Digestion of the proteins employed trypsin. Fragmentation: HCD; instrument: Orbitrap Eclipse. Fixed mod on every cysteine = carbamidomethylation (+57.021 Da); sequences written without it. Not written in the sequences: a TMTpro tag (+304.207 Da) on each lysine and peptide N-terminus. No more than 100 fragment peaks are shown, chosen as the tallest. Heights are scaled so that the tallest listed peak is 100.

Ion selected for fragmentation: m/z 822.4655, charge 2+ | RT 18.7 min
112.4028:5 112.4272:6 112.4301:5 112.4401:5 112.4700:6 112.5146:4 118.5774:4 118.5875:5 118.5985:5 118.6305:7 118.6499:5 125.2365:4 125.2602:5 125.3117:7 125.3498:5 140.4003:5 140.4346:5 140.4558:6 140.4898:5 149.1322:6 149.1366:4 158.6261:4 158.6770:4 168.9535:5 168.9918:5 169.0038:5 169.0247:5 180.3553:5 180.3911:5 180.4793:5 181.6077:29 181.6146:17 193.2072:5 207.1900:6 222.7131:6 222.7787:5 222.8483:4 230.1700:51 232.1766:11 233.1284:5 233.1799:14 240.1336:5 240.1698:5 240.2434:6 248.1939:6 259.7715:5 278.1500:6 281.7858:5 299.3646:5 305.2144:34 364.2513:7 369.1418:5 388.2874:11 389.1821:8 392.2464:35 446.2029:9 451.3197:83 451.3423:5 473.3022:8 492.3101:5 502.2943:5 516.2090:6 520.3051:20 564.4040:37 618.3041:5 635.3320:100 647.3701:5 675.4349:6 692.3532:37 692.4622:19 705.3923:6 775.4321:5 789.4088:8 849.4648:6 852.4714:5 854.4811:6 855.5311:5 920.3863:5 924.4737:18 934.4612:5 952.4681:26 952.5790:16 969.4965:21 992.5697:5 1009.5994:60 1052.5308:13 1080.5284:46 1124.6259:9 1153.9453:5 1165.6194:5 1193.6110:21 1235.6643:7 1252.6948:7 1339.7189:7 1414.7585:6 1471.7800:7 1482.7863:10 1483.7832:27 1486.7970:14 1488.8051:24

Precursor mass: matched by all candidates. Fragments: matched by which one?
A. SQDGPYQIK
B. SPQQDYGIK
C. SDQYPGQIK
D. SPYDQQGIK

SQDGPYQIK, labeled A. Per candidate, the matched b and y ions number 16 for A, 6 for B, 10 for C and 7 for D.

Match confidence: very strong
Assigned peaks: y1 (451.3197) | y2 (564.4040) | y3 (692.4622) | y4 (855.5311) | y5 (952.5790) | y6 (1009.5994) | y7 (1124.6259) | y8 (1252.6948) | b1 (392.2464) | b2 (520.3051) | b3 (635.3320) | b4 (692.3532) | b5 (789.4088) | b6 (952.4681) | b7 (1080.5284) | b8 (1193.6110) | y3-NH3 (675.4349) | y6-NH3 (992.5697) | y8-NH3 (1235.6643) | b2-H2O (502.2943) | b3-NH3 (618.3041) | b6-H2O (934.4612) | a1 (364.2513) | a2 (492.3101) | a6 (924.4737) | a7 (1052.5308) | a8 (1165.6194) | int PYQ (389.1821) | int GPYQ (446.2029) | whole tag (305.2144)